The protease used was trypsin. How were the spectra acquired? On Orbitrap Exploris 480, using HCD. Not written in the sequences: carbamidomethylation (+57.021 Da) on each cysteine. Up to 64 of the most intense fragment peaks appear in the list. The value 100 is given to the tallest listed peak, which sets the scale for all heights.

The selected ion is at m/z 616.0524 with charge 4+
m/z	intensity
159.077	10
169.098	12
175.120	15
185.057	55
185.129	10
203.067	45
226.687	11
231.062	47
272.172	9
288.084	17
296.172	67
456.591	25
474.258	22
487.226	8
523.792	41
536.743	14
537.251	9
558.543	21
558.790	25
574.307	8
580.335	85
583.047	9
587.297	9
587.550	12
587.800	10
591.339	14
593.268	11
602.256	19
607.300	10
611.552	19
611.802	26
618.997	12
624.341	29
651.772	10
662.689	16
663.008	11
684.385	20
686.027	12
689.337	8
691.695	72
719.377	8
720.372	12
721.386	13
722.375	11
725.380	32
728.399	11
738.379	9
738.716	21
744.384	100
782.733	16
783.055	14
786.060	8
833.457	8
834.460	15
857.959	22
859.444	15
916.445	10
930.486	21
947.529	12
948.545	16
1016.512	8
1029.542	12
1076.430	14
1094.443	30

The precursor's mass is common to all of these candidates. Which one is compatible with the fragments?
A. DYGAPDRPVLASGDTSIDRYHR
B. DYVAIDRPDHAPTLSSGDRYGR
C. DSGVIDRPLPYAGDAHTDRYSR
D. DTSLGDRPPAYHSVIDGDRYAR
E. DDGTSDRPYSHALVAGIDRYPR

E.

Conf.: 99%
Interpreted peaks:
internal GT 159.077
y_1 175.120
internal AL 185.129
a_2 203.067
b_2 231.062
y_2 272.172
b_3 288.084
y_4++ 296.172
y_12+++ 456.591
y_8++ 474.258
y_9++ 523.792
y_20++++ 558.543
y_20++++ isotope 558.790
y_4-NH3 574.307
y_10++ 580.335
y_21++++ 587.297
y_21++++ isotope 587.550
y_21++++ 2nd isotope 587.800
y_4 591.339
precursor-H2O++++ 611.552
precursor-NH3++++ 611.802
y_16+++ 624.341
b_12++ 651.772
y_17+++ 662.689
y_12++ 684.385
y_5-NH3 689.337
y_18+++ 691.695
y_19+++ 725.380
y_20+++ 744.384
y_21+++ 782.733
y_15++ 857.959
y_7-NH3 859.444
y_8-NH3 930.486
y_9-NH3 1029.542
b_10-H2O 1076.430
b_10 1094.443